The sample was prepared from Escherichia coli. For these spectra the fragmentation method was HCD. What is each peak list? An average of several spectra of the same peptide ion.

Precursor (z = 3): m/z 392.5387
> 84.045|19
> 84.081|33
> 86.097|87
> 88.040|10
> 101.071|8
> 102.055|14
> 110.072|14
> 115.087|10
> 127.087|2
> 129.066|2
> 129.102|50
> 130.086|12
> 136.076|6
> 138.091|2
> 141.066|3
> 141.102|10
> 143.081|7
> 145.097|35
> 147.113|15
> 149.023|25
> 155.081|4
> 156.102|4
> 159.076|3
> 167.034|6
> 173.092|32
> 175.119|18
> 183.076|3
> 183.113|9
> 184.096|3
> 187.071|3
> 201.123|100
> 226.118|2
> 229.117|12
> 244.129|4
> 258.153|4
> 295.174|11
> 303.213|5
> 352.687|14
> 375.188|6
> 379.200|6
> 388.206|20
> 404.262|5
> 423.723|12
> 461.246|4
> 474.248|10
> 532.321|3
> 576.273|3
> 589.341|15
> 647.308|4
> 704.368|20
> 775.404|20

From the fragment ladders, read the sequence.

The precursor's neutral mass is 1174.594 Da, given m/z 392.5387 and charge 3+.

y ions in order from the C-terminus, measured from water plus a proton (19.018):
y1 147.113: +128.095 = K
y2 303.213: +156.100 = R
y3 404.262: +101.049 = T
y4 532.321: +128.059 = Q
y5 589.341: +57.020 = G
y6 704.368: +115.027 = D
y7 775.404: +71.036 = A
Final y -> MH+: 400.20 = a gap of unknown composition

These steps get as far as [gap 400.20]ADGQTRK, leaving the gaps open.

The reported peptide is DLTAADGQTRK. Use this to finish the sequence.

The gap of 400.20 is DLTA, calculated 400.196.
Whole peptide: calculated 1174.594 Da, measured 1174.594.

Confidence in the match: 99%
Fragment matches:
m/z 84.045: immonium Q-NH3
m/z 84.081: immonium K-NH3
m/z 86.097: immonium L/I
m/z 88.040: a1
m/z 101.071: immonium Q
m/z 115.087: internal AA-CO
m/z 129.102: y1-H2O
m/z 130.086: y1-NH3
m/z 143.081: internal AA
m/z 145.097: internal TA-CO
m/z 147.113: y1
m/z 155.081: internal TA-H2O
m/z 159.076: internal AD-CO
m/z 173.092: internal TA
m/z 187.071: internal AD
m/z 201.123: a2
m/z 226.118: internal TAA-H2O
m/z 229.117: b2
m/z 244.129: internal TAA
m/z 258.153: y4-NH3^2
m/z 295.174: y5^2
m/z 303.213: y2
m/z 352.687: y6^2
m/z 379.200: y7-H2O^2
m/z 388.206: y7^2
m/z 404.262: y3
m/z 423.723: y8^2
m/z 474.248: y9^2
m/z 532.321: y4
m/z 589.341: y5
m/z 704.368: y6
m/z 775.404: y7